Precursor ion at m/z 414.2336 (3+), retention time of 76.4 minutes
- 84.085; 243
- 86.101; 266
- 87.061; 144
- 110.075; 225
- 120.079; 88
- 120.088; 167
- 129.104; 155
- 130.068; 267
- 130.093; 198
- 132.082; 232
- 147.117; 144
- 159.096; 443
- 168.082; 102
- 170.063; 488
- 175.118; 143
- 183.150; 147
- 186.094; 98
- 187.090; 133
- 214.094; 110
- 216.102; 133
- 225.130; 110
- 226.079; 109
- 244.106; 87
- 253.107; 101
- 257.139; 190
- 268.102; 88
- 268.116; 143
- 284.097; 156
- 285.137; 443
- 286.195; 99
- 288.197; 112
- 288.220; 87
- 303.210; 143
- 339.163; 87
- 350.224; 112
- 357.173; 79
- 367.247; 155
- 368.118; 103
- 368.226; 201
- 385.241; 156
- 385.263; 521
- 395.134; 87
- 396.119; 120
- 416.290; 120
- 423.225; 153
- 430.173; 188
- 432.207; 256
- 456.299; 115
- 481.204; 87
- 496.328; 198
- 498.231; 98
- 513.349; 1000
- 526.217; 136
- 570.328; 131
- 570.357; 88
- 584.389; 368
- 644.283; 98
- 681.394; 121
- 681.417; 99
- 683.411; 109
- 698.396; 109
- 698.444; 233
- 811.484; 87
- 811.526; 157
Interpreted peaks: 303.210 y(2) +RK | 416.290 y(3) +L | 513.349 y(4) +P | 584.389 y(5) +A | 698.444 y(6) +N | 811.526 y(7) +I | 430.173 b(3) +WNE | 129.104 y(1)-H2O | 496.328 y(4)-NH3 | 681.394 y(6)-NH3 | 284.097 b(2)-NH3 | 367.247 PLR internal
Proposed peptide: WNEINAPLRK, probability 99%
Modifications: none
Formula: C56H89N17O15
Calculated mass: 1239.6724 Da
Precursor mass error: +5.3 ppm
Backbone bonds with an ion: 6 of 9
Protein's organism: Helicobacter pylori
Observed mass: 1239.679 Da

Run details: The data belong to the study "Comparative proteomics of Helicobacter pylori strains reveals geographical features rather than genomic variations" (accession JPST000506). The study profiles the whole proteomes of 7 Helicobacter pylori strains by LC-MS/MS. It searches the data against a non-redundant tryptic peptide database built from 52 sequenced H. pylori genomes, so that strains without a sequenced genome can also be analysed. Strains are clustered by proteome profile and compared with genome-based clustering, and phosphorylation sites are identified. The sample: organism: Helicobacter pylori. Enzyme used for proteolysis: trypsin.